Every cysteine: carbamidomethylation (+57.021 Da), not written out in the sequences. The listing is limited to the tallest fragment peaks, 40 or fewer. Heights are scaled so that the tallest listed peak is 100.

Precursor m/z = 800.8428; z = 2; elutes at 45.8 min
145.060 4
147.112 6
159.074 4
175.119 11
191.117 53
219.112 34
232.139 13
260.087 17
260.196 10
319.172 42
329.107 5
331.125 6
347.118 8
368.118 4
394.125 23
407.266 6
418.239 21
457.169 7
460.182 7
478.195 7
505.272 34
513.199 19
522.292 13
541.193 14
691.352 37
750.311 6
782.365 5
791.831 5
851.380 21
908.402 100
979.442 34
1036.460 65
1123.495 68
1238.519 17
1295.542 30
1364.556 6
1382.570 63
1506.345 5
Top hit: FASGDSGAGCWSVSGR (prob. 99%)
Chemical formula: C66H97N21O24S
Error: -1.6 ppm
Share of listed intensity explained: 86%
Bond coverage: 14 of 15
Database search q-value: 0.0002
Protein's organism: Homo sapiens
Measured neutral mass: 1599.671 Da
Termini: one end was not made by the enzyme
Fragment ions: 908.402 y(8), 1123.495 y(11), 1036.460 y(10), 1382.570 y(14), 191.117 a(2), 319.172 y(3), 691.352 y(6), 979.442 y(9), 505.272 y(5), 219.112 b(2), 1295.542 y(13), 418.239 y(4), 851.380 y(7), 260.087 int. SGD, 1238.519 y(12), 232.139 y(2), 175.119 y(1), 347.118 int. CW, 478.195 b(5), 460.182 b(5)-H2O, 1364.556 y(14)-H2O, 750.311 b(9), 331.125 int. ASGD, 791.831 precursor-H2O^2, 145.060 int. SG, 159.074 int. AS

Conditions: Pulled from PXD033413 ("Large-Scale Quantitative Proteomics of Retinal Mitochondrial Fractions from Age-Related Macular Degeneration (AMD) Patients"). The material is from Homo sapiens. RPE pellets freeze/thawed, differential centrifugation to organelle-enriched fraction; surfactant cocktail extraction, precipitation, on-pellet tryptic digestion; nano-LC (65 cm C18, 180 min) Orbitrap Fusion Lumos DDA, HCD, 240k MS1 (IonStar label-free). Sample details: material: retinal pigment epithelium, organelle-enriched fraction; clinical group: early AMD (Minnesota Grading System stage 2). The proteins had been digested by trypsin. Instrument = Orbitrap Fusion Lumos.